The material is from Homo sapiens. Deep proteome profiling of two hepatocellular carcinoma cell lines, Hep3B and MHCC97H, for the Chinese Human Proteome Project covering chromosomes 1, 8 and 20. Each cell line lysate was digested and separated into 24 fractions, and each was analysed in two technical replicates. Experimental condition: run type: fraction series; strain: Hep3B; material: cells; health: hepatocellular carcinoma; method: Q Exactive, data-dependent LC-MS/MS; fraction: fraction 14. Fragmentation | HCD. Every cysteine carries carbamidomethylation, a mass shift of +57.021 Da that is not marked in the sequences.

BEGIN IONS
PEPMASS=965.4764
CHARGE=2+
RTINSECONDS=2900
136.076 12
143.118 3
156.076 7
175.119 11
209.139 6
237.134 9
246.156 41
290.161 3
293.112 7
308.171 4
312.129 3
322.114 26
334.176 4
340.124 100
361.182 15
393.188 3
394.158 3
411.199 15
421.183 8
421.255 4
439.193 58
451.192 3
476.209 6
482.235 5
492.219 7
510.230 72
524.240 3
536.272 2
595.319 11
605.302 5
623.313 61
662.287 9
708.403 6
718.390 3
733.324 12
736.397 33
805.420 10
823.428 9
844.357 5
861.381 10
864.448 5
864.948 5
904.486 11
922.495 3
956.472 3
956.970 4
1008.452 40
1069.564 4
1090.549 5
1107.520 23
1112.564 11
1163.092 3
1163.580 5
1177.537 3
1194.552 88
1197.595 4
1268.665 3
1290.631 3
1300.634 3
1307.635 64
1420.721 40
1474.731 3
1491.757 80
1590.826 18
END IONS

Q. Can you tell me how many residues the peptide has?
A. A total of 17 residues.

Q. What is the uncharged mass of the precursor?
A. Take the m/z, subtract 1.00728, multiply what remains by 2, and you get 1928.938 Da.

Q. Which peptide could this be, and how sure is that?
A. SDHVALLSVFQAWDDAR
Match confidence: 0.99
Other contenders: none

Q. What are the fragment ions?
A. b(3) (340.12), y(10) (1194.55), y(13) (1491.76), b(5) (510.23), y(11) (1307.64), b(6) (623.31), b(4) (439.19), y(2) (246.16), y(12) (1420.72), y(8) (1008.45), b(7) (736.40), b(3)-H2O (322.11), y(9) (1107.52), y(14) (1590.83), a(4) (411.20), y(3) (361.18), y(6) (733.32), b(9)-H2O (904.49), y(1) (175.12), a(6) (595.32), b(8)-H2O (805.42), y(7) (861.38), b(8) (823.43), int HV (237.13), y(5) (662.29), b(4)-H2O (421.18), b(5)-H2O (492.22), int HV-CO (209.14), y(4) (476.21), a(7) (708.40), b(6)-H2O (605.30), y(15)(2+) 13C (864.95), a(5) (482.24), y(7)-NH3 (844.36), y(15)(2+) (864.45), p-NH3(2+) (956.97), int HVA (308.17), int HVAL (421.26), int SVF (334.18), b(10) (1069.56), b(9) (922.50), y(13)-NH3 (1474.73), b(7)-H2O (718.39), a(3) (312.13), p-H2O(2+) (956.47), b(12) (1268.67)

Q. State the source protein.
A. ATP-dependent RNA helicase A (DHX9, Q08211), residues 913 to 929.